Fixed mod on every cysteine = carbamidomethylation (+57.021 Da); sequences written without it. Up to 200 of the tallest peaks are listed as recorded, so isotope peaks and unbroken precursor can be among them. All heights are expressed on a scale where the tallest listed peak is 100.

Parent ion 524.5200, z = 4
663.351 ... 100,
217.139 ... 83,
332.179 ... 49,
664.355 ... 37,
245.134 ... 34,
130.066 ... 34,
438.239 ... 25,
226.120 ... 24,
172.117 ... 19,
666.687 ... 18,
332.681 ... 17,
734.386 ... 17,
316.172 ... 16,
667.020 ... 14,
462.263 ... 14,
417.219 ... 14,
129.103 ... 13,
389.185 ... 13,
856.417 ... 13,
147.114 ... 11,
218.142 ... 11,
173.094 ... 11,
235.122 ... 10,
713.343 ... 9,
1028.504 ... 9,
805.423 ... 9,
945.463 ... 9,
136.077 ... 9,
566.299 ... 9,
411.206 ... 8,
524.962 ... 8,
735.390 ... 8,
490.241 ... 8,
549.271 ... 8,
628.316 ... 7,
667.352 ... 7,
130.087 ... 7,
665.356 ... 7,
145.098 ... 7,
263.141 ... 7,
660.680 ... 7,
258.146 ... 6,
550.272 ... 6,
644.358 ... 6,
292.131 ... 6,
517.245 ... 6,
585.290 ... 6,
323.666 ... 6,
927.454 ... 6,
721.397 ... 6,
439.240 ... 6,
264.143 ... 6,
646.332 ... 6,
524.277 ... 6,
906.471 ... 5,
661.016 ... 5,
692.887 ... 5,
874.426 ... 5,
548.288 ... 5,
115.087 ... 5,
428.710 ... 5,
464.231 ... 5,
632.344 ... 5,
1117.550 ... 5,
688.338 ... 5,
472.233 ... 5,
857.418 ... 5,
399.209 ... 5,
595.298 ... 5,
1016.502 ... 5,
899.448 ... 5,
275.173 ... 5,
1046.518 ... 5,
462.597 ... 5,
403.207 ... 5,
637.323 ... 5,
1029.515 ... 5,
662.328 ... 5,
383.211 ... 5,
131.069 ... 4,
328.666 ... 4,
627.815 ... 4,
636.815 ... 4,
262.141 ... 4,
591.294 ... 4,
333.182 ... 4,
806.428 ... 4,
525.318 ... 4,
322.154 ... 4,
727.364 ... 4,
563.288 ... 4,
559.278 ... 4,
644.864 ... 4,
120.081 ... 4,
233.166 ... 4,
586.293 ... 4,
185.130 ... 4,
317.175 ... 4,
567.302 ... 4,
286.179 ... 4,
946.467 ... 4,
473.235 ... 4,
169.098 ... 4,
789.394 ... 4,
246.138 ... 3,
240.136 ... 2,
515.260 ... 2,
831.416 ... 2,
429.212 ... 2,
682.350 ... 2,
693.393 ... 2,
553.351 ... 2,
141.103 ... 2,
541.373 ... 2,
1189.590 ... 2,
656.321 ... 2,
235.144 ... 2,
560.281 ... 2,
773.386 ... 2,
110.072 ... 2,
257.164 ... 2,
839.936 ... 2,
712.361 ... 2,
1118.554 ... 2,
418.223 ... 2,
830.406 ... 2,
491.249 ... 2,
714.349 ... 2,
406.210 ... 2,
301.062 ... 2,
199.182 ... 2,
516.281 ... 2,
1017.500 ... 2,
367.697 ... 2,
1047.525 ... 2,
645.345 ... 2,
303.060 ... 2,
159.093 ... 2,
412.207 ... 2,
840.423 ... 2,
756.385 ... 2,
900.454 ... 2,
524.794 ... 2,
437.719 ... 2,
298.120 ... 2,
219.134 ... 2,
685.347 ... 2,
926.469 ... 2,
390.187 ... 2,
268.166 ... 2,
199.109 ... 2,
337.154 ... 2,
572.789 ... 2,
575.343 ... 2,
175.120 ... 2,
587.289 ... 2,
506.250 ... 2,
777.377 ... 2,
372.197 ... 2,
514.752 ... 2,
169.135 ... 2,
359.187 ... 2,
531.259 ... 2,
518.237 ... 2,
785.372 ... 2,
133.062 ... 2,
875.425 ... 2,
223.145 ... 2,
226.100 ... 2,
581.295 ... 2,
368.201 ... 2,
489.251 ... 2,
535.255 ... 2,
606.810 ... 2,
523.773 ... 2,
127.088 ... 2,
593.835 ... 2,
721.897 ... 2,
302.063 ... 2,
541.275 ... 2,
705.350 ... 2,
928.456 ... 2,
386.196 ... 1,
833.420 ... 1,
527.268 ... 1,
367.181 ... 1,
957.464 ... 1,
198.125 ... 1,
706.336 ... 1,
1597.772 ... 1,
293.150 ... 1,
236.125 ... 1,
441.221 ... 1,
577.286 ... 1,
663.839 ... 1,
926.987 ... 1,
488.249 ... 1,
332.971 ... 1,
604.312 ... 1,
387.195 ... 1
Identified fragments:
147.114  y1+
275.173  y2+
438.239  y3+
566.299  y4+
663.351  y5+
332.179  y5++
734.386  y6+
367.697  y6++
805.423  y7+
906.471  y8+
839.936  y15++
245.134  b2+
316.172  b3+
417.219  b4+
1189.590  b11+
595.298  b11++
129.103  y1-H2O+
130.087  y1-NH3+
257.164  y2-H2O+
258.146  y2-NH3+
548.288  y4-H2O+
549.271  y4-NH3+
646.332  y5-NH3+
323.666  y5-NH3++
359.187  y6-NH3++
831.416  y15-NH3++
399.209  b4-H2O+
636.815  b12-H2O++
756.385  b15-H2O++
217.139  a2+
141.103  PA-CO internal
145.098  AT-CO internal
169.098  PA internal
173.094  AT internal
185.130  IA internal
198.125  PQ-CO internal
199.109  TP internal
226.120  PQ internal
235.122  PH internal
240.136  AAP internal
268.166  IAT-H2O internal
286.179  IAT internal
292.131  QY internal
322.154  PHS internal
389.185  PQY internal
490.241  PAPHS internal
517.245  PQYQ internal
527.268  PWTAA internal
706.336  PHSPWT internal
110.072  Imm-H
136.077  Imm-Y
159.093  Imm-W
218.142  a2+ isotope
236.125  PH internal isotope
246.138  b2+ isotope
317.175  b3+ isotope
332.681  y5++ isotope
333.182  y5++ 2nd isotope
368.201  y6++ isotope
390.187  PQY internal isotope
418.223  b4+ isotope
439.240  y3+ isotope
567.302  y4+ isotope
637.323  b12-H2O++ isotope
664.355  y5+ isotope
665.356  y5+ 2nd isotope
735.390  y6+ isotope
806.428  y7+ isotope
Candidate: MIATPAPHSPWTAAPQYQK (almost certain, 99%)
Modifications: none
Chemical formula: C96H143N25O26S
Share of listed intensity explained: 57%
Bonds covered: 11 of 18
Source protein: N-acetylglucosamine-6-sulfatase (GNS, P15586)
Organism: Homo sapiens
Precursor neutral mass: 2094.051 Da

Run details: Sample from Homo sapiens. Fragment ions were generated by HCD.